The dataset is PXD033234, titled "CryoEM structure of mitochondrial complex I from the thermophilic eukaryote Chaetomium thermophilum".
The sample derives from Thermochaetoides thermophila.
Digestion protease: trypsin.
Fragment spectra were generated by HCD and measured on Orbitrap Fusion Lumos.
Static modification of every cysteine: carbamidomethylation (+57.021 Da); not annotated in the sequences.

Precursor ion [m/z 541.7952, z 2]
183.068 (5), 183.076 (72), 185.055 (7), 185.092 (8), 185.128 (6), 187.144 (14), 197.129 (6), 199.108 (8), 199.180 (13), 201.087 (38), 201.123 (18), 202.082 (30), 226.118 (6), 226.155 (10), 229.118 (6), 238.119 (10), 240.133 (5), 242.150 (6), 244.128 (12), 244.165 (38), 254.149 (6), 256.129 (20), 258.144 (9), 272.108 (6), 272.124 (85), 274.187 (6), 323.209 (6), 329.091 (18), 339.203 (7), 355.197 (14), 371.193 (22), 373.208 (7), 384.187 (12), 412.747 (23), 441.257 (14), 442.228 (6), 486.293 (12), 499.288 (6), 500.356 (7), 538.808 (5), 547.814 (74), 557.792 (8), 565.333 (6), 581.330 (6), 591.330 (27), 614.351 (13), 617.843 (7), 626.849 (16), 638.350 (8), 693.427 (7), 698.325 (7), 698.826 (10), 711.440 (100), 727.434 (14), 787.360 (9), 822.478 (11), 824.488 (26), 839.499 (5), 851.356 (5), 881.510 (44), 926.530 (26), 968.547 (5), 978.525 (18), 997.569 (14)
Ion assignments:
- y(2), 244.165
- y(3), 373.208
- y(4), 486.293
- y(5), 614.351
- y(6), 727.434
- y(7), 824.488
- y(7)++, 412.747
- y(8), 881.510
- y(8)++, 441.257
- y(9), 968.547
- b(2), 202.082
- y(2)-H2O, 226.155
- y(3)-H2O, 355.197
- b(2)-NH3, 185.055
- internal PLQ, 339.203
- internal QIE, 371.193
- internal PLQIE, 581.330
Peptide matches:
1. NSGPLQIEPK - confident, 99%
Mods: none
Chemical formula: C47H79N13O16
Theoretical neutral mass: 1081.5768 Da
Precursor error: -0.9 ppm
Cleavages seen: 8 of 9
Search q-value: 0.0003
Protein match: SPX domain-containing protein (CTHT_0008280, G0S006)
Protein positions: 732-741
Species: Chaetomium thermophilum
Neutral mass: 1081.576 Da